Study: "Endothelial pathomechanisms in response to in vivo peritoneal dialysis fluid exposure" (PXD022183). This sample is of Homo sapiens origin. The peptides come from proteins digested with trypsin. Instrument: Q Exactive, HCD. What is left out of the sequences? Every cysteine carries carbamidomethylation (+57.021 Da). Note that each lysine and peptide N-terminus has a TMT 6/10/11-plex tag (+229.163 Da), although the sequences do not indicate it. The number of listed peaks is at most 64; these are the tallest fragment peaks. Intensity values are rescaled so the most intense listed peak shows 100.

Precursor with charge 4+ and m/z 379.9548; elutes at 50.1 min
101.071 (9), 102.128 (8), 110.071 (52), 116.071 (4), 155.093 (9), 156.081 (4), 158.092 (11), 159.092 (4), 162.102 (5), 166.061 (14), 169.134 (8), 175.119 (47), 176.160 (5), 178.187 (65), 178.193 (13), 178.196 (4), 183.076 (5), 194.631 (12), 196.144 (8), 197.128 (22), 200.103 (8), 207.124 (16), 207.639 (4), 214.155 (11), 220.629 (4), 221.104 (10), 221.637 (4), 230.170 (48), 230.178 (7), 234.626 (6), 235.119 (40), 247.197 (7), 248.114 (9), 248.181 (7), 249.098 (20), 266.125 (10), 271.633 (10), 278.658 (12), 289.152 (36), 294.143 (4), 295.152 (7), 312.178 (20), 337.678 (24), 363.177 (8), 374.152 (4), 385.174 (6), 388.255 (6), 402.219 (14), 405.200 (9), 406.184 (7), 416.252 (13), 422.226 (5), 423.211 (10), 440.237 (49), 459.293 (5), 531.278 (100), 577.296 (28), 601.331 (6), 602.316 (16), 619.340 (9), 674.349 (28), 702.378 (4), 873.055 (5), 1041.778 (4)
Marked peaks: y1 175.119; y2 312.178; y3 440.237; y4 577.296; y4^2+ 289.152; y5 674.349; y5^2+ 337.678; b1 416.252; b2 531.278; b3 602.316; y1-NH3 158.092; y2-NH3 295.152; y3-H2O 422.226; y3-NH3 423.211; a1 388.255; int(AQ) 200.103; int(PH-CO) 207.124; int(PH) 235.119; int(HQ) 266.125; int(PHQ) 363.177; Imm-Q 101.071; Imm-H 110.071; Imm-W 159.092; whole tag 230.170
Sequence: WDAQIPHQHR
How sure: 99%
Mass error: +0.2 ppm
Cleavages seen: 8 of 9
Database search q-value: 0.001
Stretches of unproven order: Q4-I5